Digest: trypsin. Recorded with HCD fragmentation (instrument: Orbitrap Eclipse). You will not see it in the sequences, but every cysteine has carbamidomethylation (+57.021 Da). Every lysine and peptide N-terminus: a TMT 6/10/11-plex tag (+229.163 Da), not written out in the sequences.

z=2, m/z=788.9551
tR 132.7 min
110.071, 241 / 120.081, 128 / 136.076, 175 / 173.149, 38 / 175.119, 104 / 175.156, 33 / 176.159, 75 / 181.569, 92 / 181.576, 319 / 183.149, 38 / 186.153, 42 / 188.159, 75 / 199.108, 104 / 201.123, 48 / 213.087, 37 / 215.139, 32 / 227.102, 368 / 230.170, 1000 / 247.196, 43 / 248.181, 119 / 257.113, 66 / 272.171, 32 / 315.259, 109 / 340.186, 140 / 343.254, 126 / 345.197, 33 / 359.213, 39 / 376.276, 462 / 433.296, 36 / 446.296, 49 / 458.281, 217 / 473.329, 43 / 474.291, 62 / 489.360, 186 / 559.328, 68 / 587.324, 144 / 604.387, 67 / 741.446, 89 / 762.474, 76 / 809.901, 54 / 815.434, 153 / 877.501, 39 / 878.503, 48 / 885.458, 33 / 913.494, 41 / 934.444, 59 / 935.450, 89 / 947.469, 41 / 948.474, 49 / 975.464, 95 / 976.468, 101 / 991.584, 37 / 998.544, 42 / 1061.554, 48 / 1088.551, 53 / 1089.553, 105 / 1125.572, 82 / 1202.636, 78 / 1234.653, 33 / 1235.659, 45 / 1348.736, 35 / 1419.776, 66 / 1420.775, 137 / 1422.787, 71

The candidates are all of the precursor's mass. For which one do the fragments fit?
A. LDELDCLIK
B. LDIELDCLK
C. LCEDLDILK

LDELDCLIK, listed as A. b and y ions matched in the spectrum: 11 for A, 7 for B and 6 for C.

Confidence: 99%
Annotated peaks:
intact tag	230.170
a(1)	315.259
b(1)	343.254
y(1)	376.276
b(2)	458.281
y(2)	489.360
a(3)	559.328
b(3)	587.324
y(4)	762.474
b(5)	815.434
y(5)	877.501
a(6)	947.469
a(6) M+1	948.474
b(6)	975.464
b(6) M+1	976.468
b(7)	1088.551
y(8)	1234.653
y(8) M+1	1235.659